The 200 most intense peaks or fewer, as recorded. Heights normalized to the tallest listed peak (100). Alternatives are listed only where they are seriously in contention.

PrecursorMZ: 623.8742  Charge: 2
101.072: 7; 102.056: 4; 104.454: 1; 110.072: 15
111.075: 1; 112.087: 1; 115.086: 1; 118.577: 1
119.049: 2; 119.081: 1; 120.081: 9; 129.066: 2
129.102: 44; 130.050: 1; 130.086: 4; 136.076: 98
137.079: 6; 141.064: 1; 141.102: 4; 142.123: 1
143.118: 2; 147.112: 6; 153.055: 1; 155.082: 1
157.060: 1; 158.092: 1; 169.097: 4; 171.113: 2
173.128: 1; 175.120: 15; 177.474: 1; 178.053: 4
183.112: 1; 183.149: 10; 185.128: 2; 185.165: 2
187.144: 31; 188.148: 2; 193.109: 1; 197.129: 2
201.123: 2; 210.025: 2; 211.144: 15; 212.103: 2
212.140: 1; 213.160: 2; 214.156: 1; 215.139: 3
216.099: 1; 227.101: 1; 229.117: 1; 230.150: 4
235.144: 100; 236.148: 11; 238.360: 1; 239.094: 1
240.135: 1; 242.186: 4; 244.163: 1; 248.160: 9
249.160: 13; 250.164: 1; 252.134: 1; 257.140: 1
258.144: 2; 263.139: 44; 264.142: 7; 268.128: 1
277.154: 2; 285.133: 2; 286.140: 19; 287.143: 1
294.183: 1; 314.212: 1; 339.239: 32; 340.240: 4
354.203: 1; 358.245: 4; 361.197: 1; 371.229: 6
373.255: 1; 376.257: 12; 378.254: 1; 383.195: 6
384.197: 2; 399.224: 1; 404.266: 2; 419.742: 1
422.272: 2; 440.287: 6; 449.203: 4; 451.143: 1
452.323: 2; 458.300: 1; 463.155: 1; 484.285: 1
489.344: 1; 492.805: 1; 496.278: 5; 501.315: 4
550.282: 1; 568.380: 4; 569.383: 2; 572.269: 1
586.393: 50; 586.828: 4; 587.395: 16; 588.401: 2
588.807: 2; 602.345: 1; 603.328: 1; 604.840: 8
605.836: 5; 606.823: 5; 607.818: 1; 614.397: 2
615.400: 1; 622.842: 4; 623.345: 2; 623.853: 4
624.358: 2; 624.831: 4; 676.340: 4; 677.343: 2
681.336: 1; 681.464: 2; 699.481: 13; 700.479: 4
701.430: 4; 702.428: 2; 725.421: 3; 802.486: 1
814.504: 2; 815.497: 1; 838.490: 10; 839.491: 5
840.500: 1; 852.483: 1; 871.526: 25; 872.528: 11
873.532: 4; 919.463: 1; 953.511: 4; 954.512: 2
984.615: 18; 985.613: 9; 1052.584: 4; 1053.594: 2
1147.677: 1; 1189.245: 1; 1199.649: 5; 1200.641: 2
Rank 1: VYLGDIPLKTK, very high, 99%
Modified residues: none
Explained intensity: 70%
Bonds covered: 10 of 10
Residues whose order the peaks leave open: none
Fragment ions: 147.112 (y1 +K); 248.160 (y2 +T); 376.257 (y3 +K); 489.344 (y4 +L); 586.393 (y5 +P); 699.481 (y6 +I); 814.504 (y7 +D); 871.526 (y8 +G); 984.615 (y9 +L); 492.805 (y9(2+)); 1147.677 (y10 +Y); 263.139 (b2 +VY); 129.102 (y1-18); 130.086 (y1-17); 230.150 (y2-18); 358.245 (y3-18); 568.380 (y5-18); 681.464 (y6-18); 235.144 (a2); 143.118 (int LG-28); 171.113 (int LG); 183.149 (int IP-28); 201.123 (int DI-28); 211.144 (int IP); 229.117 (int DI); 242.186 (int LK); 249.160 (int YL-28); 277.154 (int YL); 286.140 (int LGD); 339.239 (int PLK); 383.195 (int GDIP); 399.224 (int LGDI); 440.287 (int PLKT); 449.203 (int YLGD); 452.323 (int IPLK); 136.076 (immonium Y); 137.079 (immonium Y+i); 236.148 (a2+i); 250.164 (int YL-28+i); 264.142 (b2+i); 287.143 (int LGD+i); 340.240 (int PLK+i); 384.197 (int GDIP+i); 569.383 (y5-18+i); 587.395 (y5+i); 588.401 (y5+2i); 700.479 (y6+i); 872.528 (y8+i); 873.532 (y8+2i); 985.613 (y9+i)
Likely also present: TLPAM[+15.9949]HFVDHSLQVVR [z=3] - 175.120 (y1); 215.139 (b2); 373.255 (y3); 501.315 (y4); 614.397 (y5); 701.430 (y6); 838.490 (y7); 1052.584 (y9); 1199.649 (y10)

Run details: organism=Homo sapiens. The sample: material: ejaculated spermatozoa. Digestion: trypsin. Spectra were acquired by HCD fragmentation.